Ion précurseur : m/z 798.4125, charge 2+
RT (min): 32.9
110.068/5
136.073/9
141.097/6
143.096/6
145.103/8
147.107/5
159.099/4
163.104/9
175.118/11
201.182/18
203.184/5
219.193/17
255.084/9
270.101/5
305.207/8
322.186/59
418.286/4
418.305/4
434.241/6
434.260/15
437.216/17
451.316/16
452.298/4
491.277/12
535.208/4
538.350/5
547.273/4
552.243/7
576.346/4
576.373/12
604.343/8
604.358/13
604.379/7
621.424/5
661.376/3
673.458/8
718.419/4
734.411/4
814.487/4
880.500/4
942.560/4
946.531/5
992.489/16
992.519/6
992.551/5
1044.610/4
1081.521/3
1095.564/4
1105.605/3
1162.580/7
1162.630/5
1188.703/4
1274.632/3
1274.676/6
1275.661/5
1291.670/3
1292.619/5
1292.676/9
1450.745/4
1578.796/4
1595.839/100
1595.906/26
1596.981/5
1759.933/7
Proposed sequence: [iTRAQ8plex]-EGLPLMVN[Deamidated]DFR
Match confidence: very high, 99%
Chemical formula: C64[13C]7H114N17[15N]O21S
Precursor error: -14.2 ppm
Matched intensity: 47%
Cleavages seen: 8 of 10
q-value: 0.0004
Source protein: UDP-glucuronate decarboxylase (Ahy_B02g059179, A0A445AG99)
Position in protein: 208-218
Species: Arachis hypogaea
Peak labels:
110.068/5 <unassigned>
136.073/9 <unassigned>
141.097/6 <unassigned>
143.096/6 <unassigned>
145.103/8 <unassigned>
147.107/5 <unassigned>
159.099/4 <unassigned>
163.104/9 <unassigned>
175.118/11 <y1>
201.182/18 <unassigned>
203.184/5 <unassigned>
219.193/17 <unassigned>
255.084/9 <unassigned>
270.101/5 <unassigned>
305.207/8 <unassigned>
322.186/59 <y2>
418.286/4 <unassigned>
418.305/4 <unassigned>
434.241/6 <unassigned>
434.260/15 <b1>
437.216/17 <y3>
451.316/16 <unassigned>
452.298/4 <unassigned>
491.277/12 <b2>
535.208/4 <y4-NH3>
538.350/5 <unassigned>
547.273/4 <unassigned>
552.243/7 <y4>
576.346/4 <unassigned>
576.373/12 <a3>
604.343/8 <unassigned>
604.358/13 <b3>
604.379/7 <unassigned>
621.424/5 <unassigned>
661.376/3 <unassigned>
673.458/8 <unassigned>
718.419/4 <unassigned>
734.411/4 <unassigned>
814.487/4 <b5>
880.500/4 <unassigned>
942.560/4 <unassigned>
946.531/5 <unassigned>
992.489/16 <y8>
992.519/6 <unassigned>
992.551/5 <unassigned>
1044.610/4 <b7>
1081.521/3 <unassigned>
1095.564/4 <unassigned>
1105.605/3 <unassigned>
1162.580/7 <y10>
1162.630/5 <unassigned>
1188.703/4 <unassigned>
1274.632/3 <unassigned>
1274.676/6 <b9>
1275.661/5 <unassigned>
1291.670/3 <unassigned>
1292.619/5 <unassigned>
1292.676/9 <unassigned>
1450.745/4 <unassigned>
1578.796/4 <unassigned>
1595.839/100 <p>
1595.906/26 <unassigned>
1596.981/5 <unassigned>
1759.933/7 <unassigned>

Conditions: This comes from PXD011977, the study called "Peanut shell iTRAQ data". The sample under study is from Arachis hypogaea. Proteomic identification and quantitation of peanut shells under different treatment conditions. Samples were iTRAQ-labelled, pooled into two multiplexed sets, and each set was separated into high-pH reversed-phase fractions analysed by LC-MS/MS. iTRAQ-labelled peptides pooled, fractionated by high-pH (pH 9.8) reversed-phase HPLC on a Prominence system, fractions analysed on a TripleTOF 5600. Cleavage enzyme: trypsin. Source instrument: TripleTOF 5600.